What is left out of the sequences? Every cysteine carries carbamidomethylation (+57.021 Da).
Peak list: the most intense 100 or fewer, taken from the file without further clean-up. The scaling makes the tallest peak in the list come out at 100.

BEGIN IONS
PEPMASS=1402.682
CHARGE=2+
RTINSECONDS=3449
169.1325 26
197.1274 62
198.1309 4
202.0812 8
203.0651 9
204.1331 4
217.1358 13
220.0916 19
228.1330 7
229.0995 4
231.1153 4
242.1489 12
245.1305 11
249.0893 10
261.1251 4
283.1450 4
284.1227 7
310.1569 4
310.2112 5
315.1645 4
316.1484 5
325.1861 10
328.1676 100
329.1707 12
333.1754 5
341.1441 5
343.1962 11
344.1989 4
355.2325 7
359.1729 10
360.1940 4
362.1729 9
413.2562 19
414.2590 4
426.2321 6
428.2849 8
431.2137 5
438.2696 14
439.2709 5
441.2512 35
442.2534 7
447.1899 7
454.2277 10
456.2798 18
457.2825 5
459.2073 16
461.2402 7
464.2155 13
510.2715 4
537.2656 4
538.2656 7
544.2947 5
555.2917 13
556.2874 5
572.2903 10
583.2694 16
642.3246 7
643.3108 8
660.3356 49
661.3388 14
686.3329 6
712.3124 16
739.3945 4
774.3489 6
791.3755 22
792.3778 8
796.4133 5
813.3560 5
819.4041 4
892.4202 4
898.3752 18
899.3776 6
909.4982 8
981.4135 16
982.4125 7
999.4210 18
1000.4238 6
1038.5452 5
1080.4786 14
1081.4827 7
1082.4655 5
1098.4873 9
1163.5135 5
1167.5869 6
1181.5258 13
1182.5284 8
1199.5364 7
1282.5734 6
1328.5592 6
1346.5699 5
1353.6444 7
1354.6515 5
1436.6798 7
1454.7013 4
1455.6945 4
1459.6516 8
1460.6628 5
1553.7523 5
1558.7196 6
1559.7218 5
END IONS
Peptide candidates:
1) AGILTPADGLEEGETVTM[Oxidation]LVMPVMLNS	confident, 99%
Modifications: oxidation on M18
Formula: C120H202N28O42S3
Protein: Beta sliding clamp (Fjoh_2720, A5FGC6)
Residues: 346-372
Protein's organism: Flavobacterium johnsoniae
Measured neutral mass: 2803.349 Da
Order not shown by the fragments: A1-I3, P6-D8, G13-E14, T17-V20, P22-V23, N26-S27
Fragment matches: 328.1676 internal-VMP | 660.3356 y6 | 441.2512 internal-LVMP | 791.3755 y7 | 220.0916 y2 | 456.2798 b5 | 583.2694 internal-PADGLE | 459.2073 internal-MPVM | 438.2696 b5-18 | 661.3388 y6 isotope | 555.2917 internal-PVMLN | 464.2155 y4 | 329.1707 internal-VMP isotope | 242.1489 b3 | 454.2277 internal-PADGL | 359.1729 internal-MLN | 203.0651 y2-17 | 362.1729 internal-TM[Oxidation]L | 643.3108 y6-17 | 202.0812 y2-18 | 428.2849 a5 | 909.4982 b10 | 792.3778 y7 isotope | 284.1227 internal-PAD | 1436.6798 b15-18 | 355.2325 b4 | 442.2534 internal-LVMP isotope | 447.1899 y4-17 | 461.2402 internal-VTM[Oxidation]L | 1353.6444 b14 | 642.3246 y6-18 | 1167.5869 b12 | 774.3489 y7-17 | 1354.6515 b14 isotope | 1038.5452 b11 | 333.1754 y3 | 1553.7523 b16 | 431.2137 internal-ETVT | 316.1484 y3-17 | 341.1441 internal-PADG | 457.2825 b5 isotope | 439.2709 b5-18 isotope | 796.4133 b9 | 739.3945 b8 | 360.1940 internal-M[Oxidation]LV | 344.1989 internal-LVM | 315.1645 y3-18 | 1454.7013 b15 | 1455.6945 b15 isotope

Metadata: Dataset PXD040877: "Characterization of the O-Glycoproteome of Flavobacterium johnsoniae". Taxonomy: Flavobacterium johnsoniae UW101. Sample details: strain: UW101; material: soluble fraction; extract: SDS-PAGE gel bands, trypsin digest. Digested with trypsin. Mass spectrometer: Orbitrap Fusion Lumos.